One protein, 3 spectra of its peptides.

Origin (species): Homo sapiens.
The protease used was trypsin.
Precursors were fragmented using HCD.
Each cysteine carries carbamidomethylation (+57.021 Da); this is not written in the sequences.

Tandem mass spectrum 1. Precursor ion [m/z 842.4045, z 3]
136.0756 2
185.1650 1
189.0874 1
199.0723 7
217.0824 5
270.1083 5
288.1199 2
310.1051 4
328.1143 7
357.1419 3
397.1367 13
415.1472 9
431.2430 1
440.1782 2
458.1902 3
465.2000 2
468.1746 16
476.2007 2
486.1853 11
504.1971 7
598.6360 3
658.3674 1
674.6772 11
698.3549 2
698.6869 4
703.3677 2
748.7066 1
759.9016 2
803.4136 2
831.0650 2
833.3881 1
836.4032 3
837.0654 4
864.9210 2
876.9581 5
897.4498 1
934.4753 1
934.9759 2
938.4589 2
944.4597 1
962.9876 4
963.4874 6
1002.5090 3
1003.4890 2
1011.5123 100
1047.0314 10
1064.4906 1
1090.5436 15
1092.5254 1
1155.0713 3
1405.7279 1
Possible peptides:
#1 ESESAPGDFSLSVKFGNDVQHFK, probability 0.99
What each peak is: [(189.0874, "a2"), (199.0723, "b2-H2O"), (217.0824, "b2"), (270.1083, "int PGD"), (288.1199, "int ESA"), (328.1143, "b3-H2O"), (415.1472, "b4-H2O"), (431.2430, "y3"), (476.2007, "a5"), (486.1853, "b5-H2O"), (504.1971, "b5"), (658.3674, "y5"), (703.3677, "y12 2+"), (759.9016, "y13 2+"), (803.4136, "y14 2+"), (836.4032, "parent-H2O 3+"), (876.9581, "y15 2+"), (934.4753, "y16 2+"), (934.9759, "y16 2+ isotope"), (944.4597, "y8"), (962.9876, "y17 2+"), (963.4874, "y17 2+ isotope"), (1002.5090, "y18-H2O 2+"), (1011.5123, "y18 2+"), (1047.0314, "y19 2+"), (1090.5436, "y20 2+"), (1155.0713, "y21 2+"), (1405.7279, "y12")]

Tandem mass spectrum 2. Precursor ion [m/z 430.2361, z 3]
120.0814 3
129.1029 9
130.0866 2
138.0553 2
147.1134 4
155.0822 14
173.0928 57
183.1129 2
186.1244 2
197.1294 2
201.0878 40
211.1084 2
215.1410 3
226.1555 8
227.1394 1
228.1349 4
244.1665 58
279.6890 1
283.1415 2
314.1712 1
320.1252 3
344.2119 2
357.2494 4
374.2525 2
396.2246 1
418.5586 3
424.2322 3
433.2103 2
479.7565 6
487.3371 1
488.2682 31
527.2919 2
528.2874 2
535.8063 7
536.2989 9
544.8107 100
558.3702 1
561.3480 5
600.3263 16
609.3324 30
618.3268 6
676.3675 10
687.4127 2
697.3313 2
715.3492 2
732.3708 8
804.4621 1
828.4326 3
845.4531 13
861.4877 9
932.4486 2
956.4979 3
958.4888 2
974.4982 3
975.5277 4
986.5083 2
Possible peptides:
#1 AELNGKDGFIPK, probability 0.99
What each peak is: [(120.0814, "immonium F"), (129.1029, "y1-H2O"), (130.0866, "y1-NH3"), (147.1134, "y1"), (173.0928, "a2"), (186.1244, "int GK"), (201.0878, "b2"), (226.1555, "y2-H2O"), (227.1394, "y2-NH3"), (228.1349, "int LN"), (244.1665, "y2"), (314.1712, "b3"), (320.1252, "int DGF"), (357.2494, "y3"), (424.2322, "parent-H2O 3+"), (433.2103, "int DGFI"), (479.7565, "y9-NH3 2+"), (488.2682, "y9 2+"), (535.8063, "y10-H2O 2+"), (536.2989, "y10-NH3 2+"), (544.8107, "y10 2+"), (561.3480, "y5"), (600.3263, "y11-H2O 2+"), (609.3324, "y11 2+"), (676.3675, "y6"), (804.4621, "y7"), (861.4877, "y8"), (932.4486, "b9"), (975.5277, "y9")]

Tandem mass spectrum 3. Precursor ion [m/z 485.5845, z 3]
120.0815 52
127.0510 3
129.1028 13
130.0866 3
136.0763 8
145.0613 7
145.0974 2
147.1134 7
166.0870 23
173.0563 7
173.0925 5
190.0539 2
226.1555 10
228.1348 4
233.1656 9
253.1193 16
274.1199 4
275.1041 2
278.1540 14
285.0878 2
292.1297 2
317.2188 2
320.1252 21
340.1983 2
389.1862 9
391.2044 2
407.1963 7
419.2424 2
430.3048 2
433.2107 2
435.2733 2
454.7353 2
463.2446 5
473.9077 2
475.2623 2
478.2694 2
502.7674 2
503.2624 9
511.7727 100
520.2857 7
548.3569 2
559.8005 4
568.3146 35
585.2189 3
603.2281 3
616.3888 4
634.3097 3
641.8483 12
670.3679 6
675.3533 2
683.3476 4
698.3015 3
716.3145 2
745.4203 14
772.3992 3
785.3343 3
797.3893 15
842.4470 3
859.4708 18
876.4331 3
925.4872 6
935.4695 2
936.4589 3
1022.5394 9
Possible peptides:
#1 DGFIPKNYIEMK, probability 0.99
What each peak is: [(120.0815, "immonium F"), (129.1028, "y1-H2O"), (130.0866, "y1-NH3"), (136.0763, "immonium Y"), (145.0613, "a2"), (147.1134, "y1"), (173.0563, "b2"), (226.1555, "int PK"), (278.1540, "y2"), (292.1297, "a3"), (320.1252, "b3"), (340.1983, "int PKN"), (389.1862, "y3-H2O"), (407.1963, "y3"), (433.2107, "b4"), (454.7353, "y7-NH3 2+"), (463.2446, "y7 2+"), (502.7674, "y8-H2O 2+"), (503.2624, "int PKNY"), (511.7727, "y8 2+"), (520.2857, "y4"), (559.8005, "y9-NH3 2+"), (568.3146, "y9 2+"), (641.8483, "y10 2+"), (670.3679, "y11 2+"), (683.3476, "y5"), (772.3992, "b7"), (797.3893, "y6"), (925.4872, "y7"), (935.4695, "b8"), (1022.5394, "y8")]

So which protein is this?
Growth factor receptor-bound protein 2 (GRB2, P62993).

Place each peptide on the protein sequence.
AELNGKDGFIPK (39-50), DGFIPKNYIEMK (45-56), ESESAPGDFSLSVKFGNDVQHFK (87-109).

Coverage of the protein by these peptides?
Covered: 41 of 217 residues = 19%.